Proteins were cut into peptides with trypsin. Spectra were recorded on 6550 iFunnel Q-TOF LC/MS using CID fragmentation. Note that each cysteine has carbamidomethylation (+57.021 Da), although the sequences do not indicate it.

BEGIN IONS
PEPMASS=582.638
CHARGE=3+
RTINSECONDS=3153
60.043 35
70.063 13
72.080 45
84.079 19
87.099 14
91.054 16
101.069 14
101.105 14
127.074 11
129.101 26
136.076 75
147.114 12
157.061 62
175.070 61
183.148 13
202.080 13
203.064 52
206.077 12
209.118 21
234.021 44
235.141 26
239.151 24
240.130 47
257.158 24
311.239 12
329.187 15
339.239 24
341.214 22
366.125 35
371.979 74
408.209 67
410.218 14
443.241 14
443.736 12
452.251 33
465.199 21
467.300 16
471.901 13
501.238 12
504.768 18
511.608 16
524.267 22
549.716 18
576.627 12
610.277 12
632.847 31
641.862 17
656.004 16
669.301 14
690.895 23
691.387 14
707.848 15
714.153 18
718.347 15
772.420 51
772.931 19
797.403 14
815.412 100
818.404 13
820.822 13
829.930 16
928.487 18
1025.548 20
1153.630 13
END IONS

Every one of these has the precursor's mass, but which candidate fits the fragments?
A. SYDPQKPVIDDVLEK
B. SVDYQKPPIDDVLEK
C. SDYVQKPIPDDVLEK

Final answer: C, SDYVQKPIPDDVLEK.

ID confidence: near certain
Annotation: {"147.114": "y(1)", "815.412": "y(7)", "408.209": "y(7)^2", "928.487": "y(8)", "1025.548": "y(9)", "1153.630": "y(10)", "690.895": "y(12)^2", "772.420": "y(13)^2", "829.930": "y(14)^2", "203.064": "b(2)", "366.125": "b(3)", "465.199": "b(4)", "818.404": "b(7)", "129.101": "y(1)-H2O", "797.403": "y(7)-H2O", "504.768": "y(9)-NH3^2", "632.847": "y(11)-NH3^2", "175.070": "a(2)", "576.627": "p-H2O^3", "257.158": "int(QK)", "339.239": "int(KPI)", "60.043": "S immonium", "70.063": "P immonium", "72.080": "V immonium", "84.079": "K-NH3 immonium", "101.069": "Q immonium", "136.076": "Y immonium"}